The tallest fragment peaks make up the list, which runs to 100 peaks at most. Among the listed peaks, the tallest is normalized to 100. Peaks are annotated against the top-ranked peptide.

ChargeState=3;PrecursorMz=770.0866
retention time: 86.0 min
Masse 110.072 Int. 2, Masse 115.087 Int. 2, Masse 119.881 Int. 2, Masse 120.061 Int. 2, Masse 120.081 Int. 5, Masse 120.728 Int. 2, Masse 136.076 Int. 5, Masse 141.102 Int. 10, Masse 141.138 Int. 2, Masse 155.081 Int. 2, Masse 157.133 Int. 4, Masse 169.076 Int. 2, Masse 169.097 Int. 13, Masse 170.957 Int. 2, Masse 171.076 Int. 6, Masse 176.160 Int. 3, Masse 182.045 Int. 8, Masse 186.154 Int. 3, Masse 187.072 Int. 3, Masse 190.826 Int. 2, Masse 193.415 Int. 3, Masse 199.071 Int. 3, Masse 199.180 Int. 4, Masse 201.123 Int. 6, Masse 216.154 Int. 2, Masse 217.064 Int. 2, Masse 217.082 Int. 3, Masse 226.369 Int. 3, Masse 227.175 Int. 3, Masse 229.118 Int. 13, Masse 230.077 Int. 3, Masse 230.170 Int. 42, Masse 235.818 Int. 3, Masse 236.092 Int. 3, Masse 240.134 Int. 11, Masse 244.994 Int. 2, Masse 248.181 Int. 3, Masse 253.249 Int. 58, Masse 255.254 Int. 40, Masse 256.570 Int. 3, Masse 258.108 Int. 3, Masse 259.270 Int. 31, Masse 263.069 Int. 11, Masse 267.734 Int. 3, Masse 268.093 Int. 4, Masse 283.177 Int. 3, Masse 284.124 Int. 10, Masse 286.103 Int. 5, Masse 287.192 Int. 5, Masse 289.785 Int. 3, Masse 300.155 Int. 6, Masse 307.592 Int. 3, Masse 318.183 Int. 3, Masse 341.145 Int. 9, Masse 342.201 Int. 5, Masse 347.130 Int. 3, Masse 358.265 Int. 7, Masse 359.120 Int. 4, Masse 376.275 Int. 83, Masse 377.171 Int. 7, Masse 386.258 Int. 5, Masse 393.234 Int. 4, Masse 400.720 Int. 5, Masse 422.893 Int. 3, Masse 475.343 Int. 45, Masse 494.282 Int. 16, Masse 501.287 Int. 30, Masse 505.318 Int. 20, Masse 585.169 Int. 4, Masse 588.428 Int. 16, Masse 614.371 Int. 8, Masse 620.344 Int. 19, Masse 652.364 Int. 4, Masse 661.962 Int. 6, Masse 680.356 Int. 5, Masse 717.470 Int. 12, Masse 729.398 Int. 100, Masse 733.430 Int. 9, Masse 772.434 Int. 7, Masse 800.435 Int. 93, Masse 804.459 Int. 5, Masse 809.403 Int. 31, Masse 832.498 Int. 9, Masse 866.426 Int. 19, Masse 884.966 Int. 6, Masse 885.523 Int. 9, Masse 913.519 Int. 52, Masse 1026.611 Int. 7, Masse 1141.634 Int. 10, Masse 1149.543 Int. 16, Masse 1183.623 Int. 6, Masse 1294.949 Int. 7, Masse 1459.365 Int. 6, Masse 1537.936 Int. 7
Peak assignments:
187.072 → internal DA
199.071 → internal TD-H2O
199.180 → internal LL-CO
201.123 → internal DL-CO
217.082 → internal TD
227.175 → internal LL
229.118 → internal DL
230.170 → intact tag
263.069 → internal DM[+15.9949]
287.192 → b1
300.155 → internal LDA
342.201 → internal LLD
358.265 → a2
376.275 → y1
386.258 → b2
475.343 → y2
501.287 → b3
588.428 → y3
614.371 → b4
717.470 → y4
729.398 → b5
800.435 → b6
832.498 → y5
885.523 → a7
913.519 → b7
1026.611 → b8
1141.634 → b9
Possible sequences:
  [+229.1629]-GVDLDALLDM[+15.9949]STDELVK[+229.1629] 99%
Chemical formula: C94[13C]8H172N20[15N]2O35S
Error: +4.1 ppm
Explained intensity: 54%
Bond coverage: 14 of 16
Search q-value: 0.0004
Observed mass: 2307.238 Da

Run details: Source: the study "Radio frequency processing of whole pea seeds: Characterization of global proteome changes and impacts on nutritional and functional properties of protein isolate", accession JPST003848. Sample: Lathyrus oleraceus subsp. oleraceus. Conditions of this sample: material: seed protein isolate. The digestion used trypsin. For these measurements the instrument was Q Exactive.